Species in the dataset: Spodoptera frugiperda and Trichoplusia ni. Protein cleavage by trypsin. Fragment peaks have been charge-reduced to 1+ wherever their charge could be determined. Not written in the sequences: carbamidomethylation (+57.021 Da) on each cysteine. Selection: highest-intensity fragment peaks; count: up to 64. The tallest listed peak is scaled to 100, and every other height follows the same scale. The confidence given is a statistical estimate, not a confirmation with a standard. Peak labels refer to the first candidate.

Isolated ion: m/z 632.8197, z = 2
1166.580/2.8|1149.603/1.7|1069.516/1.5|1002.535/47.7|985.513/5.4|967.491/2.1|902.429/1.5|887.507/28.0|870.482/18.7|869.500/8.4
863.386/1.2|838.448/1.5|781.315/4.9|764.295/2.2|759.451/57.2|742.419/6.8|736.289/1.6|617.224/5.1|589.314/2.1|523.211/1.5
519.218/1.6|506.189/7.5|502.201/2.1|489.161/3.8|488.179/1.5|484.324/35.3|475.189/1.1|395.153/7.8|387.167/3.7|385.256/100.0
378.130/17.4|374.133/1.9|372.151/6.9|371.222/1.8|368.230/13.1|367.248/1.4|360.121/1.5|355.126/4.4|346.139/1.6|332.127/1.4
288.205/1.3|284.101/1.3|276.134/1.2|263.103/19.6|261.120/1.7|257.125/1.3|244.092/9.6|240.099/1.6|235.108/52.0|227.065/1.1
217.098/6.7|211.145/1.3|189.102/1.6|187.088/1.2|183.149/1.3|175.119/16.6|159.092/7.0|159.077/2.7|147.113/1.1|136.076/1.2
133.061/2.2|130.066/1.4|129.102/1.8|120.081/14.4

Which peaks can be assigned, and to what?
y1 +R 175.119 | y2 +L 288.205 | y3 +P 385.256 | y4 +V 484.324 | y6 +QF 759.451 | y7 +Q 887.507 | y8 +D 1002.535 | y9 +F 1149.603 | b2 +N[Deamidated]F 263.103 | b3 +D 378.130 | b4 +Q 506.189 | b6 +QF 781.315 | y3-H2O 367.248 | y3-NH3 368.230 | y6-NH3 742.419 | y7-NH3 870.482 | y8-NH3 985.513 | b3-H2O 360.121 | b4-H2O 488.179 | b4-NH3 489.161 | b5-NH3 617.224 | b6-NH3 764.295 | a2 235.108 | internal PL-CO 183.149 | internal PL 211.145 | internal DQ 244.092 | internal QQ 257.125 | internal QF 276.134 | internal DQQ 372.151 | internal FDQQ 519.218 | imm. F 120.081

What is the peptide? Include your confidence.
N[Deamidated]FDQQFVPLR
Probability: 99%

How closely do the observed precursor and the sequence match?
The error is 0.0 ppm relative to the theoretical m/z of 632.8197.

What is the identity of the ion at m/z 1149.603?
At m/z 1149.603 the ion is y9, which denotes the last 9 residues (FDQQFVPLR), charge 1+.

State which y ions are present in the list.
y1, y2, y3, y4, y6, y7, y8 and y9.

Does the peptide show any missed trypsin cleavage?
None present.